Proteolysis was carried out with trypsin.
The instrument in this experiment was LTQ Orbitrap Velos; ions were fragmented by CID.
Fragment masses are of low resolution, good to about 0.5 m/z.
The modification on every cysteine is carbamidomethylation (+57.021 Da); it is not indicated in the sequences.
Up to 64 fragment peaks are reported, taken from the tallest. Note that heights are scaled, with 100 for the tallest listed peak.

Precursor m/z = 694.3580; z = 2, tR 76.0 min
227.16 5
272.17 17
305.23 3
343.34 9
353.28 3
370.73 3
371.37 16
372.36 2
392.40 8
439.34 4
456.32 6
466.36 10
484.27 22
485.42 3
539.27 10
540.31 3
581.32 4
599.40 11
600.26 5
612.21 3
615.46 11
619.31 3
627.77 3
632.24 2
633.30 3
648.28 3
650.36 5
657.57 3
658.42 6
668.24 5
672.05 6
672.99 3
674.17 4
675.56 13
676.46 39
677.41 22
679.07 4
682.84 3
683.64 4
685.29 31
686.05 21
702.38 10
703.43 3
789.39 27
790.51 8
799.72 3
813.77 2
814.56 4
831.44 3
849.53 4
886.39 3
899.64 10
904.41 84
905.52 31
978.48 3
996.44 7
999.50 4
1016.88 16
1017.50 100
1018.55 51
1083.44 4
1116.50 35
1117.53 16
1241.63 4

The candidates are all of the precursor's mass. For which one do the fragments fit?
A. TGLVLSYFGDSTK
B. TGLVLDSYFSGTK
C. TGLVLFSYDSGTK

Answer: B (TGLVLDSYFSGTK). b and y ions matched: 8 for A, 18 for B and 12 for C.

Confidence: very strong
Fragment annotation:
b3: 272.17
y3: 305.23
b4-H2O: 353.28
b4: 371.37
b4+i: 372.36
y4: 392.40
a5: 456.32
b5-H2O: 466.36
b5: 484.27
b5+i: 485.42
y5: 539.27
y5+i: 540.31
b6-H2O: 581.32
b6: 599.40
b6+i: 600.26
y11^2: 615.46
a7: 658.42
prec-H2O^2: 685.29
y6: 702.38
y6+i: 703.43
y7: 789.39
y7+i: 790.51
b8-H2O: 831.44
b8: 849.53
y8-H2O: 886.39
y8: 904.41
y8+i: 905.52
b9-H2O: 978.48
b9: 996.44
y9-H2O: 999.50
y9: 1017.50
y9+i: 1018.55
b10: 1083.44
y10: 1116.50
y10+i: 1117.53
b12: 1241.63